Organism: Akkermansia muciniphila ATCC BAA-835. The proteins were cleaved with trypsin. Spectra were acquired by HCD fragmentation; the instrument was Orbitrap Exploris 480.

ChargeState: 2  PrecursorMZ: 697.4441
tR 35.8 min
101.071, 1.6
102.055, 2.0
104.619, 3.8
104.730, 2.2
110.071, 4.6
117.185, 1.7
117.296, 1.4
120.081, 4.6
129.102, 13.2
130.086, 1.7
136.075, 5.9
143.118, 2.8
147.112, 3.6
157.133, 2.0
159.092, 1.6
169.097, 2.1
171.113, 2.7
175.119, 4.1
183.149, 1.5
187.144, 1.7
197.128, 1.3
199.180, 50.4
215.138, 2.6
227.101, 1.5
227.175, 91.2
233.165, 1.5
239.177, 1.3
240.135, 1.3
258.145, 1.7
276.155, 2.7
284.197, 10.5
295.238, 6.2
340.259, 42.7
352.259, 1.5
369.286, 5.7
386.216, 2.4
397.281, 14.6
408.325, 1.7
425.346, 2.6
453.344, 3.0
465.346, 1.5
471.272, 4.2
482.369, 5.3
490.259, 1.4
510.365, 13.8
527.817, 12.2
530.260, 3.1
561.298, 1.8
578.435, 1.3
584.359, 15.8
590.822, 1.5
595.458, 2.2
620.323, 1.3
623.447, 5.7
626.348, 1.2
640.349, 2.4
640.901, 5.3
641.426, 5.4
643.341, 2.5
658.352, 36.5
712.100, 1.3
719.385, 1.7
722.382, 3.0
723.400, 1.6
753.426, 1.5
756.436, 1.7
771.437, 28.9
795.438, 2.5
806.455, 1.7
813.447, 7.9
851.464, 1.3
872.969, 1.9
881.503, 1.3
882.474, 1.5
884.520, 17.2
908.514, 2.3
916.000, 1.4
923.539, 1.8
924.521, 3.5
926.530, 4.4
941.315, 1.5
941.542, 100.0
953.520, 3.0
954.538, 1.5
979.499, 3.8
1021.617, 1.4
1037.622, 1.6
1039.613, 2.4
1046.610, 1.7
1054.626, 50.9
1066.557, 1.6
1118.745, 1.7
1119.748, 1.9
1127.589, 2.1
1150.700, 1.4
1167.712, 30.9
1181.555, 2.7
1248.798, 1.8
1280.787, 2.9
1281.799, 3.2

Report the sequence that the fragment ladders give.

The precursor m/z of 697.4441 at charge 2+ translates to a neutral mass of 1392.874 Da.

The y ladder begins at 19.018 (water plus a proton) and is read from the C-terminus:
y1 147.112: +128.094 = K
y2 276.155: +129.043 = E
y4 561.298: +285.143 = a mass that would fit E + R, or V + W
y5 658.352: +97.054 = P
y6 771.437: +113.085 = L/I
y7 884.520: +113.083 = L/I
y8 941.542: +57.022 = G
y9 1054.626: +113.084 = L/I
y10 1167.712: +113.086 = L/I
y11 1280.787: +113.075 = L/I
MH+ exceeds the last y ion by 113.09, corresponding to L/I

We read the b series from the N-terminus, starting from a proton (1.007):
b2 227.175: +226.168 = possibly L/I + L/I
b3 340.259: +113.084 = L/I
b4 453.344: +113.085 = L/I
b5 510.365: +57.021 = G
b6 623.447: +113.082 = L/I

What the steps support is LLLLGLLP<285.143>EK; they leave the rest open. L = Leu or Ile.

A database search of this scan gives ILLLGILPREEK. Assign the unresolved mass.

285.143 Da is RE, whose residues add up to 285.144.
Its calculated mass is 1392.870 Da, and the precursor gives 1392.874.

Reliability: 99%
Peak assignments: 102.055 is imm(E); 129.102 is y1-H2O; 130.086 is y1-NH3; 143.118 is int LG-CO; 147.112 is y1; 171.113 is int LG; 199.180 is a2; 227.175 is b2; 258.145 is y2-H2O; 276.155 is y2; 284.197 is int LLG; 340.259 is b3; 397.281 is int LLLG; 425.346 is a4; 453.344 is b4; 471.272 is y8++; 482.369 is a5; 510.365 is b5; 527.817 is y9++; 561.298 is y4; 584.359 is y10++; 595.458 is a6; 623.447 is b6; 640.901 is y11++; 658.352 is y5; 753.426 is y6-H2O; 771.437 is y6; 884.520 is y7; 923.539 is y8-H2O; 924.521 is y8-NH3; 941.542 is y8; 1054.626 is y9; 1167.712 is y10; 1280.787 is y11; 1281.799 is y11 isotope